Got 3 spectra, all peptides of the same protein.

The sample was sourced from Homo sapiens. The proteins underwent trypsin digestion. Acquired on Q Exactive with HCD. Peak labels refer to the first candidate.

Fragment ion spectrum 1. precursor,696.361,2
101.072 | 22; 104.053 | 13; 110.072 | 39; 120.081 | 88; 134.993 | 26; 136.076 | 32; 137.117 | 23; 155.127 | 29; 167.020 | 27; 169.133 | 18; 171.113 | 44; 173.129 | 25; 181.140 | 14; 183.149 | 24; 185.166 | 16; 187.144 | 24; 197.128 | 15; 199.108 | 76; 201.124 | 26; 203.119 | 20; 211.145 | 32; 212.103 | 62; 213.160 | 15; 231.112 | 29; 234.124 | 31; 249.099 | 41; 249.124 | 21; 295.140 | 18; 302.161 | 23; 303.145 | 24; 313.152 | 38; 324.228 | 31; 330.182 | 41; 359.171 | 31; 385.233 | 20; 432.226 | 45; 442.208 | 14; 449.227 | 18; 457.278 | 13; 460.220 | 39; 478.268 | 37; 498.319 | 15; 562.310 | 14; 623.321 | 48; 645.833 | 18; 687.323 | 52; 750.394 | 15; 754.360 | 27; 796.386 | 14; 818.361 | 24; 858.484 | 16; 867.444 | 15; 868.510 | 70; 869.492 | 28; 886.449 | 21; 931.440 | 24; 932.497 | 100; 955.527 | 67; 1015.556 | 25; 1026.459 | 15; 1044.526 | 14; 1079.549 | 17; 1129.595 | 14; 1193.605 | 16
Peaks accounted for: 932.497 is y8, 120.081 is F immonium, 199.108 is b2, 171.113 is a2, 460.220 is b4, 313.152 is b3, 359.171 is internal PNF, 155.127 is y1, 302.161 is y2, 137.117 is y1-H2O, 385.233 is y3-CH4SO, 449.227 is y3, 645.833 is y11++, 295.140 is b3-H2O, 1079.549 is y9, 1193.605 is y10, 498.319 is y4-CH4SO, 562.310 is y4, 442.208 is b4-H2O, 104.053 is M immonium
Proposed sequence: TPNFPSSVLFM(+15.99)K(+8.01)
Reliability: firm, 99%

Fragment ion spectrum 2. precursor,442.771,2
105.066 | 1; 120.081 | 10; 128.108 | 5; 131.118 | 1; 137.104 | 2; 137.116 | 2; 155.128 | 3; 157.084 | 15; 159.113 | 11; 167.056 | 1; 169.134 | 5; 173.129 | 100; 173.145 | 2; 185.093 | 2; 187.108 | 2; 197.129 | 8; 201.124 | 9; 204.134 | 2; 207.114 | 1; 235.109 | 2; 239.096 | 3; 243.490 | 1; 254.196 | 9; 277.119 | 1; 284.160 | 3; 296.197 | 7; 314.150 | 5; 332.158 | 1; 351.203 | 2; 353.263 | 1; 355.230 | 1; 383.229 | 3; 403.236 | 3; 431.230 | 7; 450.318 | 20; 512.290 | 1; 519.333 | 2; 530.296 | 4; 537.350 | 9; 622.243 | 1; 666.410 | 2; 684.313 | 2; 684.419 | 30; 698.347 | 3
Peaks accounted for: 173.129 is a2, 684.419 is y6, 450.318 is y4, 120.081 is F immonium, 254.196 is y2, 537.350 is y5, 201.124 is b2, 197.129 is internal PV, 431.230 is internal FSPV, 296.197 is internal PVV, 169.134 is internal PV-CO, 155.128 is y1, 383.229 is internal SPVV, 284.160 is internal SPV, 137.116 is y1-H2O, 666.410 is y6-H2O, 235.109 is internal FS, 185.093 is internal SP, 353.263 is y3, 207.114 is internal FS-CO
Proposed sequence: SIFSPVVK(+8.01)
Reliability: firm, 99%

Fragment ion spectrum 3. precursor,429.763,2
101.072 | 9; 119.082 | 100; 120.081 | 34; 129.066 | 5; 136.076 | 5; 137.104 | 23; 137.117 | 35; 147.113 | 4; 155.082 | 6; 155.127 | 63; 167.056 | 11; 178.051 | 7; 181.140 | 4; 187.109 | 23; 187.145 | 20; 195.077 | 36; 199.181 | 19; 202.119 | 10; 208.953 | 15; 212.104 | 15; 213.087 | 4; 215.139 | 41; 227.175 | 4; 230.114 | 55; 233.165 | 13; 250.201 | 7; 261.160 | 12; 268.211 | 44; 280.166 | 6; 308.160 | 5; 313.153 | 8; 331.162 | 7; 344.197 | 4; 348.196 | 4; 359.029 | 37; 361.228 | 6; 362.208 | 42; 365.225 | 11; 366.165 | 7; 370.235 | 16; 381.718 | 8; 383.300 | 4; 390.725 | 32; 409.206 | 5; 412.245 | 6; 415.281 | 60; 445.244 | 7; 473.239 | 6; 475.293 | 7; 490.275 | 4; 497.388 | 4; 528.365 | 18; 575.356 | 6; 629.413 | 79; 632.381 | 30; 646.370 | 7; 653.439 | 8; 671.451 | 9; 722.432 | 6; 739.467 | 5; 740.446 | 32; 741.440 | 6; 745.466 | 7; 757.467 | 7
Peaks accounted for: 629.413 is y5, 155.127 is y1, 415.281 is y3, 230.114 is b2, 268.211 is y2, 362.208 is internal TIF, 215.139 is internal TI, 137.117 is y1-H2O, 120.081 is F immonium, 740.446 is y6-NH3, 187.145 is internal TI-CO, 528.365 is y4, 370.235 is y6-H2O++, 212.104 is b2-H2O, 233.165 is internal IF-CO, 261.160 is internal IF, 202.119 is a2, 101.072 is Q immonium, 313.153 is b3-H2O, 331.162 is b3, 475.293 is internal TIFL, 250.201 is y2-H2O, 757.467 is y6, 739.467 is y6-H2O, 213.087 is b2-NH3, 344.197 is internal TIF-H2O
Proposed sequence: TQTIFLK(+8.01)
Reliability: firm, 99%

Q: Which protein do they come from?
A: Myoferlin (MYOF, Q9NZM1).